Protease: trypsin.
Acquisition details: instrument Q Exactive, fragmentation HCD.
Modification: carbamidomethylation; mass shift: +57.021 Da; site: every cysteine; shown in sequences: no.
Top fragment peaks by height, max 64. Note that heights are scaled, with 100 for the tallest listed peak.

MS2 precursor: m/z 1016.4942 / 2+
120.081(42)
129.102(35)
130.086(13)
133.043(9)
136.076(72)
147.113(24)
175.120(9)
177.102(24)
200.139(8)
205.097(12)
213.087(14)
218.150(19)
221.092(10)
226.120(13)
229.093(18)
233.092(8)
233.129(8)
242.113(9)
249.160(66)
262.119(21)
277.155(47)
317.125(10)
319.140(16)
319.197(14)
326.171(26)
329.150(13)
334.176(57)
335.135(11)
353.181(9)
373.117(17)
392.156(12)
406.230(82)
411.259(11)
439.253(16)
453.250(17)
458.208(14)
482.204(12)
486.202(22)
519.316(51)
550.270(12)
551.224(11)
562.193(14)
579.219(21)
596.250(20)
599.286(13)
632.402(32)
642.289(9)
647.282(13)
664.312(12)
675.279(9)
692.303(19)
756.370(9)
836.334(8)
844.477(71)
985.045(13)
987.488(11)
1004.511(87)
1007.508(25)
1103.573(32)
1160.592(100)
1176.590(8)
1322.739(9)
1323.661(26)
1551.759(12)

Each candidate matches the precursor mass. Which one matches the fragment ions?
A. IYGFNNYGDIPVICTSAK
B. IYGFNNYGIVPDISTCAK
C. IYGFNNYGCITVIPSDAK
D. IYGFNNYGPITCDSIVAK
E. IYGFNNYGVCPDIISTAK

E = IYGFNNYGVCPDIISTAK. Ion matches (b and y): 9 for A, 8 for B, 8 for C, 8 for D and 14 for E.

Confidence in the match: 99%
Marked peaks: imm(F) (120.08) | y1-H2O (129.10) | y1-NH3 (130.09) | imm(C(cam)) (133.04) | imm(Y) (136.08) | y1 (147.11) | internal GF-CO (177.10) | y2-H2O (200.14) | internal GF (205.10) | internal PD (213.09) | y2 (218.15) | internal YG (221.09) | internal NN (229.09) | a2 (249.16) | internal FN (262.12) | b2 (277.16) | internal GVC (317.13) | internal GFN (319.14) | y3 (319.20) | internal PDI (326.17) | b3 (334.18) | internal NYG (335.14) | internal CPD (373.12) | internal NNY (392.16) | y4 (406.23) | internal PDII (439.25) | internal YGFN (482.20) | internal CPDI (486.20) | y5 (519.32) | y6 (632.40) | b6-NH3 (692.30) | y8 (844.48) | y9-NH3 (987.49) | y9 (1004.51) | y10 (1103.57) | y11 (1160.59) | y12 (1323.66) | y14 (1551.76)